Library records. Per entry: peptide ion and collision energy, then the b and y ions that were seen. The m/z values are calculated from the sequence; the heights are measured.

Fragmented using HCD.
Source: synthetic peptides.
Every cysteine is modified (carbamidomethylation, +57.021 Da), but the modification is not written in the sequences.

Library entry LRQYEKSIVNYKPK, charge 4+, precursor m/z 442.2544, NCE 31
147.113	50	y1
244.166	100	y2
268.166	12	y4^2+
270.192	12	b2
302.500	1	b7^3+
325.187	10	y5^2+
345.682	4	b5^2+
359.554	1	y9^3+
372.261	28	y3
374.721	6	y6^2+
398.251	21	b3
409.730	12	b6^2+
431.263	4	y7^2+
453.246	53	b7^2+
474.779	8	y8^2+
509.788	72	b8^2+
535.324	37	y4
538.827	12	y9^2+
540.635	5	b13^3+
551.642	1	y13^3+
559.322	14	b9^2+
561.314	27	b4
603.348	4	y10^2+
616.343	9	b10^2+
649.367	38	y5
684.880	3	y11^2+
690.357	49	b5
697.875	3	b11^2+
748.435	14	y6
761.922	4	b12^2+
818.452	14	b6
905.484	6	b7
948.551	3	y8
1018.568	1	b8

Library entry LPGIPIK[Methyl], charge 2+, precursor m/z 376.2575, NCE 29
161.128	12	y1
211.144	5	b2
268.166	10	b3
274.213	1	y2
319.715	100	y6^2+
371.265	51	y3
478.302	1	b5
484.349	7	y4
541.371	45	y5
638.424	37	y6

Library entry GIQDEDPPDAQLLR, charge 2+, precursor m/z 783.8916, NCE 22
171.113	5	b2
175.119	5	y1
288.203	4	y2
299.171	14	b3
401.287	5	y3
414.198	7	b4
455.261	11	y8^2+
529.346	4	y4
543.241	13	b5
600.383	4	y5
658.268	37	b6
698.839	25	y12^2+
715.410	2	y6
755.321	2	b7
812.462	8	y7
909.515	100	y8
967.400	1	b9
1024.542	25	y9
1038.438	2	b10
1153.585	6	y10
1166.496	2	b11
1268.612	15	y11
1279.580	2	b12
1392.664	3	b13
1396.670	1	y12

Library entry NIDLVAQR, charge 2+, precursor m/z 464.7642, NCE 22
175.119	2	y1
228.134	31	b2
303.178	2	y2
343.161	12	b3
374.215	16	y3
407.743	3	y7^2+
456.245	11	b4
473.283	18	y4
555.314	2	b5
586.367	14	y5
701.394	100	y6
814.478	1	y7

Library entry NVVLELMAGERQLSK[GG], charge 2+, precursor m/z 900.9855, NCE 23
214.119	20	b2
261.156	49	y1
313.187	30	b3
348.188	80	y2
426.271	10	b4
461.272	17	y3
555.314	24	b5
589.330	9	y4
668.398	42	b6
727.395	9	b13^2+
744.896	15	y12^2+
745.432	30	y5
794.430	32	y13^2+
799.438	32	b7
843.964	56	y14^2+
870.475	40	b8
874.474	27	y6
931.496	100	y7
1002.533	75	y8
1133.573	54	y9
1212.641	15	b11
1246.657	33	y10
1340.699	19	b12
1375.700	30	y11
1453.783	62	b13
1488.784	18	y12
1540.815	42	b14

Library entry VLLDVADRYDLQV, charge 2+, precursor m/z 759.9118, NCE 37
118.086	6	y1
213.160	100	b2
246.145	10	y2
326.244	5	b3
359.229	1	y3
441.271	17	b4
793.420	16	y6
882.504	6	b8
908.447	12	y7
979.484	40	y8
1045.568	1	b9
1078.553	33	y9
1160.595	50	b10
1193.580	35	y10
1273.679	8	b11
1306.664	31	y11
1401.737	2	b12
1419.748	3	y12

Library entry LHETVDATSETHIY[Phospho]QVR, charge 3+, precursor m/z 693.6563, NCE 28
175.119	5	y1
251.150	92	b2
274.187	6	y2
380.193	29	b3
448.213	10	y6^2+
498.737	8	y7^2+
606.774	9	y9^2+
645.276	22	y4
657.298	18	y10^2+
692.816	22	y11^2+
750.330	33	y12^2+
758.360	8	y5
799.864	27	y13^2+
850.388	68	y14^2+
895.419	10	y6
914.909	100	y15^2+
996.466	8	y7

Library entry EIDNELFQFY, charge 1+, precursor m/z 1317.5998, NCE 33
182.081	19	y1
243.134	13	b2
329.150	12	y2
358.161	10	b3
457.208	16	y3
472.204	85	b4
601.246	100	b5
714.330	25	b6
861.399	11	b7

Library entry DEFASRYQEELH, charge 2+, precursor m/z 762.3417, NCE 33
156.077	100	y1
245.077	13	b2
269.161	20	y2
392.145	6	b3
398.203	3	y3
463.182	2	b4
527.246	2	y4
563.744	2	b9^2+
640.307	6	y10^2+
704.828	5	y11^2+
706.315	5	b6
818.368	1	y6
869.379	2	b7
997.437	4	b8
1061.501	2	y8
1126.480	10	b9
1132.538	3	y9
1255.523	38	b10
1279.607	2	y10
1368.607	21	b11